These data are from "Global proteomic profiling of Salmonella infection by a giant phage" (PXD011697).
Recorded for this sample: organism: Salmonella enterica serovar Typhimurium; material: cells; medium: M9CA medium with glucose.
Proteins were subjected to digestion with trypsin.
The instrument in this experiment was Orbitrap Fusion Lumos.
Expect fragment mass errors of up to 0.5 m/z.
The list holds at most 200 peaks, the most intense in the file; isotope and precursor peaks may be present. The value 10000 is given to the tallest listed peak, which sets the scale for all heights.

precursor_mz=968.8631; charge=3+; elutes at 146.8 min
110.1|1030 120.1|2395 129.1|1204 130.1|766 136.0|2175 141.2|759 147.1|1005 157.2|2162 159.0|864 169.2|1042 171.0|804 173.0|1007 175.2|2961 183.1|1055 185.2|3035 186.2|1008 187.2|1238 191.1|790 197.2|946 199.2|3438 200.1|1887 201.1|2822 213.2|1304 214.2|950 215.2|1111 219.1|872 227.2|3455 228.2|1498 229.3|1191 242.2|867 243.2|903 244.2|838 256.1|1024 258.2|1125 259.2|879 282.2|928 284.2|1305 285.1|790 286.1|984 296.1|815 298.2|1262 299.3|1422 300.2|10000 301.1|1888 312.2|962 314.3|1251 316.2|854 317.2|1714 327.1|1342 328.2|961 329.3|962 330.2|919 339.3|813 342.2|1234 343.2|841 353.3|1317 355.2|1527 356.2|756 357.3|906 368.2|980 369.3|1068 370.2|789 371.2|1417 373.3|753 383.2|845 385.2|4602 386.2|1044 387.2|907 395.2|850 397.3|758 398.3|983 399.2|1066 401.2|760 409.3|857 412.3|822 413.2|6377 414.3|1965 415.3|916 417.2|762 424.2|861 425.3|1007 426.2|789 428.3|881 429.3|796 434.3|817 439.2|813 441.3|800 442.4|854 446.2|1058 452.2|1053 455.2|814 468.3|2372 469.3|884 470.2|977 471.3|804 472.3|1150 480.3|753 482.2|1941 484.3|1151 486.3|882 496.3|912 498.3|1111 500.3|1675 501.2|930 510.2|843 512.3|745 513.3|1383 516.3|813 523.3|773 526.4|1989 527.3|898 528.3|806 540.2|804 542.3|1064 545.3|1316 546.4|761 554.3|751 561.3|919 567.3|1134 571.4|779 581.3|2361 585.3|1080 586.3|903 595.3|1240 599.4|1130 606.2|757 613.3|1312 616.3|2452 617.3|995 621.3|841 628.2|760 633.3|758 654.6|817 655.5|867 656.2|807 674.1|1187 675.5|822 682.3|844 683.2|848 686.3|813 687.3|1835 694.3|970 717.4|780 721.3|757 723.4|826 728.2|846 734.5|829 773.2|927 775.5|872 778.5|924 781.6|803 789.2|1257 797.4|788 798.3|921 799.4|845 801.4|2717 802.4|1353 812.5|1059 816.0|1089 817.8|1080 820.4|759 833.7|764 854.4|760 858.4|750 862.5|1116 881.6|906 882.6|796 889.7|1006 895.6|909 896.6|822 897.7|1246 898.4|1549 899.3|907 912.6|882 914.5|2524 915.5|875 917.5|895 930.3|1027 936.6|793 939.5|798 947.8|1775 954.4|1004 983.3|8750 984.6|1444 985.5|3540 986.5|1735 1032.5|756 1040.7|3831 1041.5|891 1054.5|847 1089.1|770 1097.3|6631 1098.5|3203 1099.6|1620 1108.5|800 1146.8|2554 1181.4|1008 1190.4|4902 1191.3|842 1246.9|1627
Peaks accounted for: -
Ranked matches: none found